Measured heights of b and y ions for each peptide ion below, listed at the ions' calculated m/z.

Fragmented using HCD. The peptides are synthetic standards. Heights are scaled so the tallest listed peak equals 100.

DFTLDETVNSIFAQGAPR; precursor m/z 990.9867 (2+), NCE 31
175.12	8	y1
263.10	27	b2
272.17	41	y2
343.21	8	y3
364.15	47	b3
400.23	32	y4
477.23	6	b4
528.29	18	y5
592.26	4	b5
599.33	37	y6
721.30	5	b6
746.39	60	y7
822.35	5	b7
859.48	24	y8
946.51	46	y9
1060.55	100	y10
1159.62	48	y11
1260.67	60	y12
1389.71	33	y13
1504.74	63	y14
1617.82	11	y15

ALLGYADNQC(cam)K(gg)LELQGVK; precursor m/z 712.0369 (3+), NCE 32
147.11	29	y1
185.13	100	b2
246.18	8	y2
298.21	9	b3
303.20	56	y3
355.23	8	b4
431.26	31	y4
514.81	3	y8^2+
544.35	48	y5
594.82	8	y9^2+
658.85	8	y10^2+
673.39	53	y6
715.87	12	y11^2+
773.39	16	y12^2+
786.47	53	y7
808.91	23	y13^2+
890.44	14	y14^2+
918.95	35	y15^2+
975.49	17	y16^2+
1028.61	20	y8
1188.64	34	y9
1316.70	7	y10
1430.74	8	y11
1545.77	8	y12
1616.81	2	y13

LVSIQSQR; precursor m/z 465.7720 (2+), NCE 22
175.12	2	y1
213.16	40	b2
259.64	1	y4^2+
300.19	12	b3
303.18	2	y2
359.70	10	y6^2+
390.21	11	y3
409.23	14	y7^2+
413.28	3	b4
518.27	51	y4
541.33	2	b5
631.35	11	y5
718.38	100	y6
817.45	5	y7

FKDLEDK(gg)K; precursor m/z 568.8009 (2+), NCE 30
147.11	3	y1
276.17	26	b2
389.25	36	y2
391.20	13	b3
495.27	34	y7^2+
504.28	15	b4
633.32	19	b5
746.40	22	y5
748.35	13	b6
861.43	100	y6
989.53	4	y7
990.49	5	b7

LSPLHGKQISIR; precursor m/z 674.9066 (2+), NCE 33
175.12	8	y1
201.12	3	b2
298.18	4	b3
375.24	4	y3
411.26	2	b4
469.78	58	y8^2+
488.32	3	y4
526.32	7	y9^2+
531.31	7	b10^2+
548.32	5	b5
574.85	100	y10^2+
605.34	1	b6
616.38	9	y5
618.36	25	y11^2+
744.47	7	y6
801.49	49	y7
938.55	31	y8
974.58	2	b9
1051.64	7	y9
1148.69	6	y10